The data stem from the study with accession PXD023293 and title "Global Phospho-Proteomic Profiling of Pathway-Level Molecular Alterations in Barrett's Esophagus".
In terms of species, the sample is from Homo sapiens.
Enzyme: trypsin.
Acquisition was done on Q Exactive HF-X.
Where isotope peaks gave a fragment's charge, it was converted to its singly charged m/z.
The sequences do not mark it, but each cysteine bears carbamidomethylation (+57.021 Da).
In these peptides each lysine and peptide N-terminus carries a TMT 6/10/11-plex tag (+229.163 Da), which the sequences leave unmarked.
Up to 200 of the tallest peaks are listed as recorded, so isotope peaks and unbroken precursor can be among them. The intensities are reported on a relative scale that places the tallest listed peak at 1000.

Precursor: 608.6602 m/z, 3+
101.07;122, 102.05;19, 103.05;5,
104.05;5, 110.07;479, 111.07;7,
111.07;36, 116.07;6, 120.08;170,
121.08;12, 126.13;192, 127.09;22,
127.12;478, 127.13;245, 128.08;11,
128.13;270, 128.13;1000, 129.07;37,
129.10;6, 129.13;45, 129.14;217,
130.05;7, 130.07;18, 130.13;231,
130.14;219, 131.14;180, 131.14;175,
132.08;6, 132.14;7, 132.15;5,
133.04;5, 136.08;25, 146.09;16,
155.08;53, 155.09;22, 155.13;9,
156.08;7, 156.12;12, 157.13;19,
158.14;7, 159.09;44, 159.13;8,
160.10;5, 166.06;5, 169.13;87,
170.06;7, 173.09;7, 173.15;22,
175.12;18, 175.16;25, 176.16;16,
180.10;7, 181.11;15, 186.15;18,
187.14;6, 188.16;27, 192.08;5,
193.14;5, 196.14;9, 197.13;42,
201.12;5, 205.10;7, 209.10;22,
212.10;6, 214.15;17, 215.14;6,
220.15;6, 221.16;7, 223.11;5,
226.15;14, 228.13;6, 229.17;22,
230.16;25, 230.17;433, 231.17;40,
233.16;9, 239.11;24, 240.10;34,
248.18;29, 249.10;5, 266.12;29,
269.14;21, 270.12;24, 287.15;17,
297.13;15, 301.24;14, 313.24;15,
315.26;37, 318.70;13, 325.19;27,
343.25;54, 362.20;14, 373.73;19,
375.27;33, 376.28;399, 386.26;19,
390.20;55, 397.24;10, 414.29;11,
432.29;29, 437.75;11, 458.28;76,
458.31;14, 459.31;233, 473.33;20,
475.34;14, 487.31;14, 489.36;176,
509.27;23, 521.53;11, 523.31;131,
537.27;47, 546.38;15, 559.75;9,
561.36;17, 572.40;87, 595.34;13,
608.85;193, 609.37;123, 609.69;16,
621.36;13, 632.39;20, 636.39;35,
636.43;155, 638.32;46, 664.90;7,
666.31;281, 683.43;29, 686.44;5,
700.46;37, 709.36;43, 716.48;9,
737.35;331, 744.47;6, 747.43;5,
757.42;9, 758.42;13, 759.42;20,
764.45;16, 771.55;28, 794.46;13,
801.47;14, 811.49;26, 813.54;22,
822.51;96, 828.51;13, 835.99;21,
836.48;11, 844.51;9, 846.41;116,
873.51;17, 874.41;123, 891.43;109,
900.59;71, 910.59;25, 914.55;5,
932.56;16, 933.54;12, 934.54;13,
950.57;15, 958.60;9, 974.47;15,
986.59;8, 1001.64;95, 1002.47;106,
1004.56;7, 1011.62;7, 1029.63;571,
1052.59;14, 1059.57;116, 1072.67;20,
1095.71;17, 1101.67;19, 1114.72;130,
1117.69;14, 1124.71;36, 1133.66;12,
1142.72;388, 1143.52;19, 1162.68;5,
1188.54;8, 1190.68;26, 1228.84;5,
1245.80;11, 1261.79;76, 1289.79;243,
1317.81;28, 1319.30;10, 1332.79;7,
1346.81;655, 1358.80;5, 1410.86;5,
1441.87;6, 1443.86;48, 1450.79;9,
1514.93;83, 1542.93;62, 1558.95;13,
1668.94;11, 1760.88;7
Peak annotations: 376.28 y1; 489.36 y2; 636.43 y3; 822.51 y4; 950.57 y5; 390.20 b1; 537.27 b2; 666.31 b3; 737.35 b4; 874.41 b5; 1002.47 b6; 1188.54 b7; 933.54 y5-NH3; 362.20 a1; 509.27 a2; 638.32 a3; 709.36 a4; 846.41 a5; 974.47 a6; 101.07 Imm-Q; 102.05 Imm-E; 110.07 Imm-H; 120.08 Imm-F; 133.04 Imm-C(cam); 159.09 Imm-W; 230.17 intact tag; 126.13 reporter; 127.12 reporter; 127.13 reporter; 128.13 reporter; 128.13 reporter; 129.13 reporter; 129.14 reporter; 130.13 reporter; 130.14 reporter; 131.14 reporter; 131.14 reporter; 111.07 Imm-H+i; 121.08 Imm-F+i; 132.14 reporter+i; 132.15 reporter+i; 160.10 Imm-W+i; 231.17 intact tag+i; 934.54 y5-NH3+i
Putative peptide: CFEAHQWFLK
ID confidence: firm
Other possibilities: none close
Modified residues: only the fixed ones
Formula: C81[13C]8H128N18[15N]2O19S
Precursor mass error: -0.4 ppm
Share of listed intensity explained: 54%
From protein: Protein PML (PML, P29590)
Taxon: Homo sapiens
Neutral mass: 1822.959 Da